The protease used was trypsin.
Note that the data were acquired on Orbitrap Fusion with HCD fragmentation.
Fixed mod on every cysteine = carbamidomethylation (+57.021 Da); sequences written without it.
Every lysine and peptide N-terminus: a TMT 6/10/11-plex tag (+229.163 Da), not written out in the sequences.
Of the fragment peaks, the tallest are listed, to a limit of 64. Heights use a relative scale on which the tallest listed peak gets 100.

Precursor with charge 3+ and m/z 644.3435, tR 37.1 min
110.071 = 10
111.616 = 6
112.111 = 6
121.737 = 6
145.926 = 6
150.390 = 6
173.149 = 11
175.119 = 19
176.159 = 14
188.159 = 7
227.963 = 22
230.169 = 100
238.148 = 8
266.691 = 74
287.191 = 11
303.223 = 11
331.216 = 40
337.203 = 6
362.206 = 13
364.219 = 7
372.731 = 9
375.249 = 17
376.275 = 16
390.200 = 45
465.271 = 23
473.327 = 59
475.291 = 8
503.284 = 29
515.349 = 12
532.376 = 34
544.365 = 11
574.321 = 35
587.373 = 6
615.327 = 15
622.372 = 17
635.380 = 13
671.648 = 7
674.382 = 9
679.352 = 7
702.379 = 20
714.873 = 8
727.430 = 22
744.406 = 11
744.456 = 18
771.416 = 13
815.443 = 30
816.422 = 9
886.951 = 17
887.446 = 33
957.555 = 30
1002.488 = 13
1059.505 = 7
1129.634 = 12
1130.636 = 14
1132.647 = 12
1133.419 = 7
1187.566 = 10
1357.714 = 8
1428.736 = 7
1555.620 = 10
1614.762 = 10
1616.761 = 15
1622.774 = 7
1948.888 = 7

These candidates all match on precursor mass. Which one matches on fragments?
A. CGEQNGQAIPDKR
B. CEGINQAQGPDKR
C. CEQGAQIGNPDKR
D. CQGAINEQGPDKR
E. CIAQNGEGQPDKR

Final answer: E, CIAQNGEGQPDKR. Tally of matched b and y ions: 8 for A, 10 for B, 8 for C, 10 for D and 19 for E.

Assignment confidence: 99%
Explained peaks: 175.119 y1; 230.169 cleaved tag; 266.691 y2++; 362.206 a1; 364.219 y4-NH3++; 372.731 y4++; 390.200 b1; 465.271 y6++; 475.291 a2; 503.284 b2; 515.349 y2-NH3; 532.376 y2; 574.321 b3; 615.327 y9++; 674.382 a4; 679.352 y10++; 702.379 b4; 714.873 y11++; 727.430 y4-NH3; 744.456 y4; 771.416 y12++; 816.422 b5; 1002.488 b7; 1059.505 b8; 1187.566 b9; 1428.736 y11